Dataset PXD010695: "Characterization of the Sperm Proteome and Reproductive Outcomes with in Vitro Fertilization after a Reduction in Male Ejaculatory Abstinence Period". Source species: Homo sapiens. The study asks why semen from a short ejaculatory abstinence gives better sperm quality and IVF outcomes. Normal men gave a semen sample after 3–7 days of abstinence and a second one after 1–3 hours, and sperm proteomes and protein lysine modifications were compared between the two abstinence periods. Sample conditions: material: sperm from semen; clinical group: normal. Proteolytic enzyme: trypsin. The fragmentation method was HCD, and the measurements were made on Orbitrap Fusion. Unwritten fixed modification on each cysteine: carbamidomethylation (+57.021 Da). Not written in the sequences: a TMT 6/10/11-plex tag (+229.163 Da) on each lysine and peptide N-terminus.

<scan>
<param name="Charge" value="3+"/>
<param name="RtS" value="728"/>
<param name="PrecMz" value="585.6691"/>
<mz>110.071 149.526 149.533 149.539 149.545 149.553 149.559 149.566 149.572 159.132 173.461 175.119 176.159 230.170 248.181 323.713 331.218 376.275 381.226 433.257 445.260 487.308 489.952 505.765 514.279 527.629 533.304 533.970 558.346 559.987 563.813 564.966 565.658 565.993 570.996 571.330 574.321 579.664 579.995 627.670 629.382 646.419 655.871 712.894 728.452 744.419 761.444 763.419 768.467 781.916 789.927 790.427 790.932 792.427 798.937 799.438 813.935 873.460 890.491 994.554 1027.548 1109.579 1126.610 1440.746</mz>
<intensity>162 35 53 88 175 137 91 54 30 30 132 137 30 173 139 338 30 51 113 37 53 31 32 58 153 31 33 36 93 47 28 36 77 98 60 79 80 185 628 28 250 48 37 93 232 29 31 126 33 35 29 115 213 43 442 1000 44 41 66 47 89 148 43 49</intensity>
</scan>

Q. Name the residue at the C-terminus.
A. The residue is arginine (R).

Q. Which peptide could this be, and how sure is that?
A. TNLAVHEDKNR
Estimated confidence: confident

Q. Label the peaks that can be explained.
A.
- p-NH3+++, 579.995
- y(3)++, 323.713
- b(4)+, 629.382
- b(5)+, 728.452
- p-H2O+++, 579.664
- cleaved tag, 230.170
- immonium H, 110.071
- y(6)++, 514.279
- b(8)+, 1109.579
- y(1)+, 175.119
- y(4)++, 381.226
- b(3)+, 558.346
- y(10)++, 712.894
- y(6)+, 1027.548
- y(5)+, 890.491
- y(6)-NH3++, 505.765
- b(2)+, 445.260
- y(3)+, 646.419
- b(7)+, 994.554
- y(7)+, 1126.610
- y(5)-NH3+, 873.460
- b(6)++, 433.257
- y(9)++, 655.871
- y(4)+, 761.444
- b(1)+, 331.218
- y(4)-NH3+, 744.419
- y(7)++, 563.813

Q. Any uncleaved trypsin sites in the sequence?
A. Number missed: 1, directly after K9.

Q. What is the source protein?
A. Kinesin heavy chain isoform 5C (KIF5C, O60282), residues 152 to 162.

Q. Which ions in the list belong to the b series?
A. b1, b2, b3, b4, b5, b6, b7 and b8.

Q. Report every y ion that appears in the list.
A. y1, y3, y4, y5, y6, y7, y9 and y10.